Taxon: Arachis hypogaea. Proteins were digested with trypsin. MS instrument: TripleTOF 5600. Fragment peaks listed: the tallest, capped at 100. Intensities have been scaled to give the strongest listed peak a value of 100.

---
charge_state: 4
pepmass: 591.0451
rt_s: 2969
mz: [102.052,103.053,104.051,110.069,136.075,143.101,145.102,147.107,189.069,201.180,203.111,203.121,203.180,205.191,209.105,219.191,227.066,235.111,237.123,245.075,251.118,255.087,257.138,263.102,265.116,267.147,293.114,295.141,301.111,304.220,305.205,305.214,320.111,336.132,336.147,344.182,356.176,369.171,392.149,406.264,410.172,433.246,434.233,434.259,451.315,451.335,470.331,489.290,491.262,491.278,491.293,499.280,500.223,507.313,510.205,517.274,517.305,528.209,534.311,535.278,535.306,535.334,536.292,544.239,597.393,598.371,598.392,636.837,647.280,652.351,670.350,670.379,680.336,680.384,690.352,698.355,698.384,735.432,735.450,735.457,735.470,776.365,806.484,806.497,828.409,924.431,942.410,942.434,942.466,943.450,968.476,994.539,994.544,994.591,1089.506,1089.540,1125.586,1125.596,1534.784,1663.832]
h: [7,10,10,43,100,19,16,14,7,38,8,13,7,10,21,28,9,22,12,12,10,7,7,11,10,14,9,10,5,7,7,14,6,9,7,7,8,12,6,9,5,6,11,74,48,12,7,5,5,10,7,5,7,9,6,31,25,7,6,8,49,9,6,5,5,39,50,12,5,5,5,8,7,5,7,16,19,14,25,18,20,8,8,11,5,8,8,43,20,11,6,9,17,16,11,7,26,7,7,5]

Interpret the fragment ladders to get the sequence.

The 4+ precursor at m/z 591.0451 corresponds to a neutral mass of 2360.151 Da.

y ions in order from the C-terminus, measured from water plus a proton (19.018):
y1 451.315: +432.297 = K(+304.21)
y2 598.392: +147.077 = F
y3 735.450: +137.058 = H
y4 806.484: +71.034 = A
y6 994.544: +188.060 = a mass that would fit G + M, or S + T
y7 1125.586: +131.042 = M
From: last y ion; to: whole peptide (MH+); difference: 1235.57 = an unassigned stretch

b ladder (N-terminus first), start = proton (1.007):
b1 434.259: +433.252 = E with the terminal +304.21
b2 535.306: +101.047 = T
b3 698.355: +163.049 = Y
b5 942.434: +244.079 = a mass that would fit D + E, or M(+15.99) + P
b6 1089.506: +147.072 = F

b 1089.506 plus y 1125.586 differs from the neutral mass plus two protons by 147.07 = F

Reading, N- to C-terminus: (+304.21)-ETY{244.079}FFM{188.060}AHFK(+304.21) (unresolved stretches are given as masses).

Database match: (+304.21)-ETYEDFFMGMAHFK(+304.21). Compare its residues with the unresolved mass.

Gap 244.079 -> ED (244.070)
Gap 188.060 -> GM (188.062)
The peptide's calculated mass is 2360.143 Da.

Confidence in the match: confident, 99%
Peak annotations:
104.051	immonium M
110.069	immonium H
136.075	immonium Y
305.214	cleaved tag
320.111	int MGM
392.149	int EDF
406.264	a1
410.172	int DFF
434.259	b1
451.315	y1
507.313	a2
535.306	b2
598.392	y2
636.837	y8++
670.379	a3
698.355	b3
735.450	y3
806.484	y4
924.431	b5-H2O
942.434	b5
994.544	y6
1089.506	b6
1125.586	y7